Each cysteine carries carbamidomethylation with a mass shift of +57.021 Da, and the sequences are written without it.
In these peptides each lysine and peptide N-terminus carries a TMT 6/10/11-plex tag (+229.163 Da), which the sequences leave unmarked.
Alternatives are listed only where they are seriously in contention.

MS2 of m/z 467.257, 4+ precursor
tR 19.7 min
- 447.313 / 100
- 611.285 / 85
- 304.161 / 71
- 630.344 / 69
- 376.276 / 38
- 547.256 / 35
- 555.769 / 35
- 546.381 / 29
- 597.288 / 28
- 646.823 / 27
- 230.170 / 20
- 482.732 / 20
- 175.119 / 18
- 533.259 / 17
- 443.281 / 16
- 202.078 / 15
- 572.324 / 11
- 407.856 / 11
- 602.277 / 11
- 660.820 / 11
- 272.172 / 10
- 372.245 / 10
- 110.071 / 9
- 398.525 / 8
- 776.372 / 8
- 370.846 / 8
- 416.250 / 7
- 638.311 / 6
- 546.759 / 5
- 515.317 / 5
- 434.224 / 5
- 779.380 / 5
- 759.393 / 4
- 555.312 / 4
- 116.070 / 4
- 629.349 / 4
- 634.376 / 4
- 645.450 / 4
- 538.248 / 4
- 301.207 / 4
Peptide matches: {"AAAEGQANEQVVAK, carrying a sodium ion in place of a proton (+21.982 Da) at an undetermined site": "90%"}
Observed mass: 1864.999 Da
Marked peaks: 230.17: intact tag, 301.21: b1, 372.25: b2, 376.28: y1, 443.28: b3, 447.31: y2, 546.38: y3, 555.31: y8^2+, 572.32: b4, 629.35: b5, 645.45: y4

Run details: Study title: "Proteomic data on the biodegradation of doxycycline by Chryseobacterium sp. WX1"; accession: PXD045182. This one is from Chryseobacterium sp. P567. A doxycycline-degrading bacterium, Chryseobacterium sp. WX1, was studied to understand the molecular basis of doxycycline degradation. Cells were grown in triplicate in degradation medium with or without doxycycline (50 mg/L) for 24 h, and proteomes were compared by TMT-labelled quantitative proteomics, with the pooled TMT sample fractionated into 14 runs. Conditions of this sample: strain: WX1; material: cells; time: 24 h; medium: doxycycline degradation medium. Digested with trypsin. Acquired on Orbitrap Exploris 480 with HCD.